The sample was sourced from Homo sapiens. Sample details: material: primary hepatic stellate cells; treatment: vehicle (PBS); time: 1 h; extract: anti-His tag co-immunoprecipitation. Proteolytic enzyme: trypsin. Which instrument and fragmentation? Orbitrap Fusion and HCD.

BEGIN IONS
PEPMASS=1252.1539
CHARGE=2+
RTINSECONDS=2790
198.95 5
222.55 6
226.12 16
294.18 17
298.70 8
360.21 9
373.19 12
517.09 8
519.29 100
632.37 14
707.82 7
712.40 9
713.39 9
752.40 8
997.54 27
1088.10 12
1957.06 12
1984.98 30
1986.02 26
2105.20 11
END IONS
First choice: DVDRIIGLDQVAGMSETALPGAFK
Posterior probability: 0.60
Other candidates: something unlisted, probability 0.40
What each peak is:
m/z 226.12: int. PGA
m/z 294.18: y2
m/z 373.19: int. PGAF
m/z 519.29: y5
m/z 632.37: y6
m/z 712.40: b6
m/z 752.40: b7-NH3
m/z 997.54: b9
m/z 1984.98: b19